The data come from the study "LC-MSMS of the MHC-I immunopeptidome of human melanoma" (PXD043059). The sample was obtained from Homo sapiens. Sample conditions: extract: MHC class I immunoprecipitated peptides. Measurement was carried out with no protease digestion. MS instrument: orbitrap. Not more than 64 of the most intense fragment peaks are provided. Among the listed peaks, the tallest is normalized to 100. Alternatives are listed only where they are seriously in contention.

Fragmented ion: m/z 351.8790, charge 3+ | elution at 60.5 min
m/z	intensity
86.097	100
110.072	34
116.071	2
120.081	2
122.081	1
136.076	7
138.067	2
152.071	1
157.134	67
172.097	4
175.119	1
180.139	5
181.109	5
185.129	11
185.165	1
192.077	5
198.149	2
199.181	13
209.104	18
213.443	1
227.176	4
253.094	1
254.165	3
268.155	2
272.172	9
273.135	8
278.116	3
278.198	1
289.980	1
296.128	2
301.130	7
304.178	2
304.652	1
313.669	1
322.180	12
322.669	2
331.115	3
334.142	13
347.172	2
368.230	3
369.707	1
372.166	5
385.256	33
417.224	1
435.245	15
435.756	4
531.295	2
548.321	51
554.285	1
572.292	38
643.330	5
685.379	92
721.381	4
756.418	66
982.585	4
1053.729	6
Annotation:
y(3)+ +PRI 385.256
y(4)+ +Y 548.321
y(5)+ +H 685.379
y(6)+ +A 756.418
y(8)+ +LI 982.585
b(2)+ +AL 185.129
y(3)-NH3+ 368.230
y(4)-NH3+ 531.295
a(2)+ 157.134
internal AH-CO 181.109
internal LI-CO 199.181
internal AH 209.104
internal LI 227.176
internal HY-CO 273.135
internal HY 301.130
internal AHY 372.166
internal YPR 417.224
internal HYPR 554.285
imm L/I 86.097
imm H 110.072
imm Y 136.076
Rank 1: ALIAHYPRI
ID confidence: confident, 98%
Modifications: none; Theoretical neutral mass: 1052.6131 Da; Precursor error: +2.0 ppm; Intensity explained: 77%; Protein match: Splicing factor 3B subunit 1 (SF3B1, O75533); Position in protein: 1279-1287; Taxon: Homo sapiens; Observed mass: 1052.615 Da